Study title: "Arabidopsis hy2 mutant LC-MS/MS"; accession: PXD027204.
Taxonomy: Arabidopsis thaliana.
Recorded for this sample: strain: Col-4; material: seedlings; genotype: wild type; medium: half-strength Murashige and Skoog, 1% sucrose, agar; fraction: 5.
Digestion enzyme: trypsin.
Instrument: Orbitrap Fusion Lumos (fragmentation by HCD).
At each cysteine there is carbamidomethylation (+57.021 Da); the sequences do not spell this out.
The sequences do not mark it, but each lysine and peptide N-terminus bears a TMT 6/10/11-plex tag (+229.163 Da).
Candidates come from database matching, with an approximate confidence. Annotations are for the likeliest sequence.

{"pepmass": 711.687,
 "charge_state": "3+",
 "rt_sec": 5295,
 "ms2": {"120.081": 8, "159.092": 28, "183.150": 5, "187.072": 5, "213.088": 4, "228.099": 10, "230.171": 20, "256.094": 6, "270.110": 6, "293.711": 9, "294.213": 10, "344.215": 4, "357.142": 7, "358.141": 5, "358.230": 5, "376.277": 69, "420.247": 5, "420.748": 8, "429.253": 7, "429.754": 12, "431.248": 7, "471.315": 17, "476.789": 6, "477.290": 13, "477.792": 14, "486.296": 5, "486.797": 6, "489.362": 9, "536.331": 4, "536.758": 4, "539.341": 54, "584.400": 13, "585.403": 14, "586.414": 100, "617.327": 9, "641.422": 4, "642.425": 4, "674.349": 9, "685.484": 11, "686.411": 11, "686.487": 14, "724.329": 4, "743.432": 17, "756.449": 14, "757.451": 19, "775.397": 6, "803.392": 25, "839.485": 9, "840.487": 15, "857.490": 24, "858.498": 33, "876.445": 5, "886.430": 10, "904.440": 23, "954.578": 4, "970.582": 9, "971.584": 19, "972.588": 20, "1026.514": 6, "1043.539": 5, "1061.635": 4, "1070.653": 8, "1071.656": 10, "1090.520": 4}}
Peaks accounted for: y1 +K 376.277, y2 +Y 539.341, y3 +F 686.411, y4 +G 743.432, y7 +GEN 1043.539, b1 +N 344.215, b2 +S 431.248, b3 +W 617.327, b4 +G 674.349, b5 +E 803.392, b6 +T 904.440, b7 +W 1090.520, y7-NH3 1026.514, b6-H2O 886.430, a5 775.397, a6 876.445, imm(F) 120.081, imm(W) 159.092, tag ion 230.171
Possible identities:
  NSWGETWGENGFYK - high, 99%
Modifications: only the fixed ones
Molecular formula: C93[13C]8H139N21[15N]2O28
Share of listed intensity explained: 37%
Backbone bonds with an ion: 11 of 13
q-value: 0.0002
Likely also present: GAIIGDTIVSGTEVPIK, 3+, precursor 710.09. Ions: b2 358.230, b3 471.315, y2 489.362, b4 584.400, y3 586.414, b5 641.422, y4 685.484, b6 756.449, b8 970.582